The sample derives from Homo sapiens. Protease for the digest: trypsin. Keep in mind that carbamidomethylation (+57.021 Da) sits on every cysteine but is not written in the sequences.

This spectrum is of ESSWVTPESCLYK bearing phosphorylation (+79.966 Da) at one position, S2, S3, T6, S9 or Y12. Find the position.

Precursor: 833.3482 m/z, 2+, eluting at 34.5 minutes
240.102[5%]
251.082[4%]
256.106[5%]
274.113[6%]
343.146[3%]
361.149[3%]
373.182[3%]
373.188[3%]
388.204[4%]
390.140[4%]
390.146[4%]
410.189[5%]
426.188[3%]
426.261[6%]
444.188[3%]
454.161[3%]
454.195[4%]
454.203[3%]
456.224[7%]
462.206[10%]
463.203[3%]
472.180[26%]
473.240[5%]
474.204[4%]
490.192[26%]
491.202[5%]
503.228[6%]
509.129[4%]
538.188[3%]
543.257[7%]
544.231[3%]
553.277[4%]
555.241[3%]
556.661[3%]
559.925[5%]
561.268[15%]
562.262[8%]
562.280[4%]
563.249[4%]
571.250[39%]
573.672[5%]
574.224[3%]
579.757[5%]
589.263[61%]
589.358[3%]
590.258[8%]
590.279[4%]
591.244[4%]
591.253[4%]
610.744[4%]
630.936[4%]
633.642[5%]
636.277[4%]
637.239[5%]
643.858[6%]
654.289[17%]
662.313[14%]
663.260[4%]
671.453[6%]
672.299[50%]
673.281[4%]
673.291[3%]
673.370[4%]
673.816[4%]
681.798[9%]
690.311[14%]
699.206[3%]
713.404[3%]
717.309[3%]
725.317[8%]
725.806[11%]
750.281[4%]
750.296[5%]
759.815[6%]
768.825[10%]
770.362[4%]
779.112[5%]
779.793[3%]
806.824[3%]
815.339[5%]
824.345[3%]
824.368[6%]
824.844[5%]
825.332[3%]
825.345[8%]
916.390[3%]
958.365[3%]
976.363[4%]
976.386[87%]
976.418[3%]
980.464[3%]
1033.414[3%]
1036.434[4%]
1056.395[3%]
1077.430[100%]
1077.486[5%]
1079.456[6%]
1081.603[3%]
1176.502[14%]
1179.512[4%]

It is on Y12, making the peptide ESSWVTPESCLY[Phospho]K. When tested against y2 at 390.140, y3 at 503.228 and y4 at 663.260, the placement at Y12 holds and the placement at S9 does not. Judged by y3 at 503.228, b6 at 690.311 and y7 at 976.386, the fit is to Y12 and not to T6. b5 at 589.263, y7 at 976.386 and y8 at 1077.430: consistent with Y12, not with S3.

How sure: firm
Marked peaks:
* 1077.430 = y8
* 976.386 = y7
* 589.263 = b5
* 672.299 = b6-H2O
* 571.250 = b5-H2O
* 472.180 = b4-H2O
* 490.192 = b4
* 561.268 = a5
* 690.311 = b6
* 662.313 = a6
* 1176.502 = y9
* 768.825 = y12++
* 681.798 = y10++
* 825.345 = precursor-NH3++ isotope
* 725.317 = y11++
* 503.228 = y3
* 759.815 = y12-H2O++
* 824.844 = precursor-NH3++
* 750.296 = y5
* 579.757 = y9-H2O++
* 390.140 = y2
* 663.260 = y4
* 673.281 = y10-NH3++
* 916.390 = b8
* 361.149 = internal SSW
* 824.345 = precursor-H2O++
* 958.365 = y7-H2O
* 373.188 = internal SWV